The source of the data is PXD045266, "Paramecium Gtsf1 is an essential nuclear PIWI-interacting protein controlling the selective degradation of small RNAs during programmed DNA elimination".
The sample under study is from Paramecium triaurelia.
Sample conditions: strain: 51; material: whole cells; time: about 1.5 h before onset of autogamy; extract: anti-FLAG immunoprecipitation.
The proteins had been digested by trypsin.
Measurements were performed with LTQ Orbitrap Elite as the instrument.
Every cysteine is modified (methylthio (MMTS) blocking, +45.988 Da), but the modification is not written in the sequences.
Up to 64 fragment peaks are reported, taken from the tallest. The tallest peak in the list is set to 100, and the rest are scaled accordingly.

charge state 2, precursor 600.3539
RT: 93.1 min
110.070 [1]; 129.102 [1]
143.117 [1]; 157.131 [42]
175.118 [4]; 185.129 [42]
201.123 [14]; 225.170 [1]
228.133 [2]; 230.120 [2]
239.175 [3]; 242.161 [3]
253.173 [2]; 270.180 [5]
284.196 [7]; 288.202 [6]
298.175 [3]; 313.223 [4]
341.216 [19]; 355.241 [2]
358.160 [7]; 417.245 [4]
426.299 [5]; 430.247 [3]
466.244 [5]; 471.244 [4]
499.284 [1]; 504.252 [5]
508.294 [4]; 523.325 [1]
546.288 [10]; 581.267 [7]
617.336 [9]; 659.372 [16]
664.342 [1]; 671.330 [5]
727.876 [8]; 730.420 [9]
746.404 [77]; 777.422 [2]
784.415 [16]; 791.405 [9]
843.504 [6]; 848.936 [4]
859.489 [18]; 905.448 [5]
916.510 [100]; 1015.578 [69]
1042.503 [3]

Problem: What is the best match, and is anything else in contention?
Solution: AIVGISLEEIR - 99%

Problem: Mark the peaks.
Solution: 157.13: a2, 175.12: y1, 185.13: b2, 201.12: int. IS, 270.18: int. IVG, 284.20: b3, 288.20: y2, 313.22: a4, 341.22: b4, 417.25: y3, 430.25: y7²⁺, 499.28: y9-H2O²⁺, 508.29: y9²⁺, 523.33: b6-H2O, 546.29: y4, 659.37: y5, 746.40: y6, 859.49: y7, 916.51: y8, 1015.58: y9
Another precursor seems to contribute: DLELLLTNNR [z=2] - 358.16: b3, 471.24: b4, 504.25: y4, 617.34: y5, 730.42: y6, 843.50: y7